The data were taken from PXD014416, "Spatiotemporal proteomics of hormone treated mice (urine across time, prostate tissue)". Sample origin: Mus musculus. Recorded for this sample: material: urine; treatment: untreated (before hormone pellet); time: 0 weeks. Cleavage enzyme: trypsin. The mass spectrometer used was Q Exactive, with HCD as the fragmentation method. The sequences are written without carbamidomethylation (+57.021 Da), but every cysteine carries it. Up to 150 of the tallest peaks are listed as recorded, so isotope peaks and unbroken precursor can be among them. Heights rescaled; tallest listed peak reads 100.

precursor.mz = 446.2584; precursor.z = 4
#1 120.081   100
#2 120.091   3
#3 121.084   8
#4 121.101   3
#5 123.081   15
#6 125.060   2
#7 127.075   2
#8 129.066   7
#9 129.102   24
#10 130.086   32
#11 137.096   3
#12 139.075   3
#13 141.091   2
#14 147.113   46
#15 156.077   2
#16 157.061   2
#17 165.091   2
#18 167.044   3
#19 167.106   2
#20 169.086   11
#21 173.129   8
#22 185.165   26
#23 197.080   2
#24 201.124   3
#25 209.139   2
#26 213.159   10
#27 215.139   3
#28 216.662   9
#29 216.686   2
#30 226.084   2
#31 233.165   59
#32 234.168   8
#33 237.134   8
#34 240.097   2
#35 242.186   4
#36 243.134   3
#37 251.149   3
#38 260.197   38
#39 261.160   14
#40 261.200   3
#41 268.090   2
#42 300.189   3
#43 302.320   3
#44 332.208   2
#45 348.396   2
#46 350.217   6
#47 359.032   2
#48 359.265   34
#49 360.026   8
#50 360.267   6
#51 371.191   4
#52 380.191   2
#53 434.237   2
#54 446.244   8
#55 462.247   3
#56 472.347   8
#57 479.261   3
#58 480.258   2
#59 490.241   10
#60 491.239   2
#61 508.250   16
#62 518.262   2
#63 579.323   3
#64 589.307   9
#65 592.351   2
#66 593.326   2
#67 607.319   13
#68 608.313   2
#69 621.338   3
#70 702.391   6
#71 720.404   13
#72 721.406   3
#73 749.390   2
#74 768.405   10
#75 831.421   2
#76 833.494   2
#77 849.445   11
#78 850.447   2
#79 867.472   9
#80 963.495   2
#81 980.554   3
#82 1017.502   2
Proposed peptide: FLEQIHVLENSLVLK (high, 99%)
Modified residues: none
Formula: C83H136N20O23
Theoretical neutral mass: 1781.0087 Da
Share of listed intensity explained: 72%
Backbone bonds with an ion: 9 of 14
Fragment matches: 120.081 (imm(F)), 121.084 (imm(F) M+1), 129.102 (y1-18), 130.086 (y1-17), 147.113 (y1), 173.129 (SL-28 internal), 185.165 (VL-28 internal), 201.124 (SL internal), 209.139 (HV-28 internal), 213.159 (VL internal), 215.139 (LE-28 internal), 233.165 (a2), 234.168 (a2 M+1), 237.134 (HV internal), 242.186 (y2-18), 243.134 (LE internal), 251.149 (IH internal), 260.197 (y2), 261.160 (b2), 261.200 (y2 M+1), 300.189 (SLV internal), 350.217 (IHV internal), 359.265 (y3), 360.267 (y3 M+1), 371.191 (LEQ internal), 434.237 (b7^2+), 472.347 (y4), 479.261 (HVLE internal), 508.250 (EQIH internal), 518.262 (b4), 768.405 (b6), 867.472 (b7), 980.554 (b8)